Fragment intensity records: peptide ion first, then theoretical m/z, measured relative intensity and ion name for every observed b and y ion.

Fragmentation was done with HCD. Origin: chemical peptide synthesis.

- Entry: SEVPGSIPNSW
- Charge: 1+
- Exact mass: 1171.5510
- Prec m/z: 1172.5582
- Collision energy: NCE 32
m/z;int;label
205.10;55;y1
217.08;92;b2
292.13;101;y2
316.15;74;b3
406.17;78;y3
413.20;14;b4
470.22;12;b5
503.22;999;y4
557.26;56;b6
616.31;65;y5
670.34;63;b7
857.42;197;y8
956.48;12;y9

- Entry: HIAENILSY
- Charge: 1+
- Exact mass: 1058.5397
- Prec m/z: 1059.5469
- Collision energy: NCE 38
m/z;int;label
182.08;14;y1
251.15;999;b2
269.11;22;y2
322.19;200;b3
382.20;12;y3
451.23;226;b4
565.27;383;b5
678.36;140;b6
791.44;10;b7

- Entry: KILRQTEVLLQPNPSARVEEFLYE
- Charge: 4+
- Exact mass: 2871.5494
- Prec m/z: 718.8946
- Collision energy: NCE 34
m/z;int;label
148.06;688;y1
311.12;999;y2
424.21;13;y3
435.26;63;b7(2+)
484.80;260;b8(2+)
511.37;23;b4
541.34;653;b9(2+)
597.88;478;b10(2+)
661.91;640;b11(2+)
767.46;46;b13(2+)
768.10;58;b20(3+)
869.52;69;b7
968.59;107;b8
1002.53;13;y17(2+)
1081.67;131;b9
1087.13;28;b19(2+)
1151.65;238;b20(2+)
1155.57;13;y9
1194.76;112;b10
1225.18;186;b21(2+)
1281.72;38;b22(2+)
1322.82;123;b11
1339.65;31;y11

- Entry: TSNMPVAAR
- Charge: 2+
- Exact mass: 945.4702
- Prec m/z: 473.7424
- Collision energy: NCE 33
m/z;int;label
175.12;223;y1
189.09;80;b2
246.16;12;y2
257.16;53;y5(2+)
303.13;125;b3
317.19;53;y3
416.26;68;y4
513.31;999;y5
644.35;167;y6
758.40;234;y7
845.43;41;y8